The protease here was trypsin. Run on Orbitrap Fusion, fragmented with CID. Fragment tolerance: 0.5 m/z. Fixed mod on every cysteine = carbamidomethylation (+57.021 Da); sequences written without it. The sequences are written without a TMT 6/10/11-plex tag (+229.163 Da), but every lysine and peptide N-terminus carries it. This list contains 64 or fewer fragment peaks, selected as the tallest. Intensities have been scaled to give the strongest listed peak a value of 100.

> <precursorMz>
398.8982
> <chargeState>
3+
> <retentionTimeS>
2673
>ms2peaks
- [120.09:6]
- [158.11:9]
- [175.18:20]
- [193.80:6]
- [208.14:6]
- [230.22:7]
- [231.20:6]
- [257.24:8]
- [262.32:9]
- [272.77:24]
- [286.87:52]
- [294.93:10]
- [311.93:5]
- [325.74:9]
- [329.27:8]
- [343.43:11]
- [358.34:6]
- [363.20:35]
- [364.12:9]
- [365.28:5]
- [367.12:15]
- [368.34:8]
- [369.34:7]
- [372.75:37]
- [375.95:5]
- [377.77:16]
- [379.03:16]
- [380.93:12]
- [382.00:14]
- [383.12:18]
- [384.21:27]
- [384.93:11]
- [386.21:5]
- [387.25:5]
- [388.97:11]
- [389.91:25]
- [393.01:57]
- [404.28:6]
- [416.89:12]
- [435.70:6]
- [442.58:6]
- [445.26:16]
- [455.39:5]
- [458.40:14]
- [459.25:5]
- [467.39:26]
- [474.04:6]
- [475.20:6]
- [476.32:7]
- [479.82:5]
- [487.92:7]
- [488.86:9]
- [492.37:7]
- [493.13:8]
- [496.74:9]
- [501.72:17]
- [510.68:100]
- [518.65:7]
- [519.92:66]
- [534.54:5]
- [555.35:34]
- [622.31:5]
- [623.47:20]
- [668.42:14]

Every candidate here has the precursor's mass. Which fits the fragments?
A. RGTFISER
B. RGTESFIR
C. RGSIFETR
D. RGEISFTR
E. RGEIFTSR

Chosen: E (RGEIFTSR).

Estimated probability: 99%
Interpreted peaks:
mz,ion
510.68,b7++
393.01,p-H2O+++
286.87,b3++
363.20,y3
555.35,b3-NH3
467.39,b6++
623.47,y5
175.18,y1
458.40,b6-H2O++
416.89,b5++
343.43,b4++
364.12,y3 isotope
262.32,y2
158.11,y1-NH3
120.09,F immonium
358.34,a1
386.21,b1